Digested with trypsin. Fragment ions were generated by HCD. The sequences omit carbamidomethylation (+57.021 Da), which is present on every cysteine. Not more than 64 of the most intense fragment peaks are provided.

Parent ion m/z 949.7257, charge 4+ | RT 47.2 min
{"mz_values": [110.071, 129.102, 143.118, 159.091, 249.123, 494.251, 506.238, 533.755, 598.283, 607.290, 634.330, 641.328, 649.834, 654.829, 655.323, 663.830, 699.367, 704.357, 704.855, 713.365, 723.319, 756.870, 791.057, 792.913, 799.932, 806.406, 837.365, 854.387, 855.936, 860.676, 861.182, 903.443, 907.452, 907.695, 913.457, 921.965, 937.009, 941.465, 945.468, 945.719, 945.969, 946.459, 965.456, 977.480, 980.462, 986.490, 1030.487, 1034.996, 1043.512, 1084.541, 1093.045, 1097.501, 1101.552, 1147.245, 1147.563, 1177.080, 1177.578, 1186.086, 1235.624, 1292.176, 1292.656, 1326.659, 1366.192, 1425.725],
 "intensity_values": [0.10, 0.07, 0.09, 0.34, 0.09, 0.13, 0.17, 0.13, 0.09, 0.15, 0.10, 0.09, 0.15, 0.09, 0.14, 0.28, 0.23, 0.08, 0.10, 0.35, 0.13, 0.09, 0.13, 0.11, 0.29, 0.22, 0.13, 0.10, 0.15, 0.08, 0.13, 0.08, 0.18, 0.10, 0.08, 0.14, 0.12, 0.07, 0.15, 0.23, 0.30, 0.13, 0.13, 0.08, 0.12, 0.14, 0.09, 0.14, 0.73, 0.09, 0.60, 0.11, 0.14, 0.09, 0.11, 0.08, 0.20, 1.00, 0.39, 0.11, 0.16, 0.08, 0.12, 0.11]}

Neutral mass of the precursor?
A neutral mass of 3794.874 Da follows from (m/z − 1.00728) × 4.

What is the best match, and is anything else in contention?
GIWHNDNKTFLVWVNEEDHLRVISMQKGGNMK
Assignment confidence: 99%

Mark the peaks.
110.07 imm(H); 129.10 y1-18; 143.12 a2; 159.09 imm(W); 249.12 internal-TF; 494.25 b4; 506.24 y5; 533.76 b9^2; 598.28 b10-18^2; 607.29 b10^2; 634.33 y6; 654.83 b11-18^2; 655.32 b11-17^2; 663.83 b11^2; 704.36 b12-18^2; 704.86 b12-17^2; 713.37 b12^2; 723.32 b6; 791.06 y20^3; 799.93 y14^2; 806.41 b13^2; 837.37 b7; 855.94 b14^2; 860.68 y29^4; 913.46 y16-17^2; 921.97 y16^2; 945.47 prec-17^4; 945.72 prec-17^4 M+1; 945.97 prec-17^4 M+2; 965.46 b8; 977.48 b16^2; 980.46 y9; 986.49 y17^2; 1035.00 y18-17^2; 1043.51 y18^2; 1084.54 y19-17^2; 1093.05 y19^2; 1101.55 y28^3; 1147.25 y29^3; 1177.08 y20-18^2; 1177.58 y20-17^2; 1186.09 y20^2; 1235.62 y21^2; 1326.66 b11; 1425.73 b12